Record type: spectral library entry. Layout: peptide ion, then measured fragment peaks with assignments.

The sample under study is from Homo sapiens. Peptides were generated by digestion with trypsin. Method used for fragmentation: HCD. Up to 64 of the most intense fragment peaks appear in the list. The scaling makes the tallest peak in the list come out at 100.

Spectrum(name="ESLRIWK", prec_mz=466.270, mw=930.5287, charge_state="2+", MZ=[126.055, 129.102, 130.065, 130.086, 147.112, 159.091, 170.059, 171.075, 173.128, 185.164, 187.086, 189.086, 199.070, 217.080, 234.632, 253.164, 272.172, 288.169, 298.154, 300.171, 316.164, 333.191, 357.223, 358.232, 364.939, 370.216, 370.713, 379.219, 401.747, 422.927, 446.273, 448.759, 451.226, 457.265, 468.254, 486.266, 553.344, 571.354, 575.238, 580.354, 581.339, 584.365, 585.351, 587.367, 588.338, 598.365, 599.349, 602.374, 656.378, 674.302, 674.404, 680.363, 698.437, 715.457, 717.369, 718.384, 723.432, 739.422, 757.433, 767.417, 784.458, 785.428, 802.487, 803.436], h=[2, 24, 6, 28, 31, 38, 2, 4, 2, 2, 4, 5, 5, 2, 1, 4, 2, 6, 5, 1, 4, 19, 1, 2, 8, 10, 1, 5, 16, 6, 6, 2, 2, 100, 35, 21, 19, 11, 2, 2, 32, 2, 6, 2, 1, 5, 24, 9, 5, 2, 4, 1, 2, 20, 1, 2, 1, 18, 18, 28, 7, 43, 17, 11], annotation=["", "y1-H2O", "", "y1-NH3", "y1", "imm W", "", "", "", "", "", "a2", "b2-H2O", "b2", "b4-H2O 2+", "", "internal IW-CO", "", "", "internal IW", "y2-NH3", "y2", "internal SLR", "y5 2+", "", "", "", "", "y6 2+", "", "y3", "", "", "p-H2O 2+", "b4-H2O", "b4", "", "a5", "", "", "b5-H2O", "y4-H2O", "y4-NH3", "", "", "", "b5", "y4", "", "", "", "", "y5-NH3", "y5", "", "", "", "", "a6", "b6-H2O", "", "b6", "y6", ""])
Estimated confidence: 99%

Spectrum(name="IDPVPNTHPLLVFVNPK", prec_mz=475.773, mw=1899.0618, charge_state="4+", MZ=[102.056, 110.072, 120.081, 129.103, 130.087, 136.076, 147.113, 156.077, 157.134, 169.134, 173.129, 175.119, 183.113, 183.150, 197.129, 199.181, 200.139, 201.124, 211.145, 212.104, 213.087, 214.119, 219.149, 226.156, 229.119, 231.114, 233.165, 235.119, 244.166, 247.145, 253.130, 255.145, 258.146, 265.119, 289.687, 293.114, 302.677, 316.680, 324.229, 326.172, 341.182, 358.210, 414.741, 422.216, 423.298, 428.738, 450.211, 457.278, 485.281, 493.840, 578.368, 604.347, 646.332, 657.338, 660.347, 691.449, 702.386, 703.419, 738.423, 745.436, 773.432, 872.501, 969.552, 1026.638], h=[6, 22, 100, 29, 12, 37, 23, 14, 5, 64, 7, 11, 16, 10, 30, 8, 7, 29, 13, 6, 6, 6, 13, 13, 26, 12, 7, 11, 54, 7, 27, 8, 30, 17, 8, 6, 8, 6, 12, 9, 10, 24, 7, 9, 9, 14, 15, 23, 13, 23, 23, 46, 7, 6, 14, 6, 9, 8, 14, 9, 26, 10, 10, 12], annotation=["", "imm H", "imm F", "y1-H2O", "y1-NH3", "", "y1", "", "", "", "", "", "", "", "", "", "", "a2", "", "", "", "", "", "y2-H2O", "b2", "", "", "", "y2", "", "", "", "", "", "", "", "y5 2+", "", "internal PLL", "b3", "y3-NH3", "y3", "", "", "internal PLLV", "", "internal PNTH", "y4", "", "", "", "y5", "internal PVPNTH", "", "internal PNTHPL", "", "", "y6", "y13 2+", "", "", "", "", "y9"])
Estimated confidence: 99%

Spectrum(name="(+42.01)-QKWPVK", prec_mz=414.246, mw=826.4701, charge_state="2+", MZ=[110.072, 112.229, 115.088, 118.740, 120.082, 126.092, 126.710, 127.476, 129.103, 129.111, 130.067, 130.087, 131.460, 136.076, 137.608, 147.114, 147.728, 153.617, 159.092, 162.880, 169.134, 173.129, 183.150, 197.130, 200.141, 211.147, 214.156, 215.488, 221.129, 246.182, 254.188, 256.167, 258.455, 262.140, 268.654, 281.165, 281.199, 282.146, 299.175, 299.209, 343.236, 369.231, 385.226, 405.240, 429.032, 467.241, 468.230, 485.260, 529.314, 531.784, 663.368, 668.293], h=[31, 4, 14, 3, 7, 60, 4, 5, 56, 4, 6, 41, 5, 7, 4, 47, 4, 5, 42, 4, 27, 5, 13, 11, 97, 5, 26, 5, 7, 11, 9, 27, 6, 6, 27, 8, 15, 73, 10, 100, 83, 10, 6, 29, 7, 22, 9, 8, 40, 7, 13, 8], annotation=["", "", "", "", "", "", "", "", "y1-H2O", "", "", "y1-NH3", "", "", "", "y1", "", "", "imm W", "", "internal PV-CO", "", "", "internal PV", "", "", "", "", "", "y2", "", "", "", "", "", "b2-H2O", "", "b2-NH3", "b2", "", "y3", "", "", "p-H2O 2+", "", "b3-H2O", "b3-NH3", "b3", "y4", "", "b5-H2O", ""])
Estimated confidence: 95%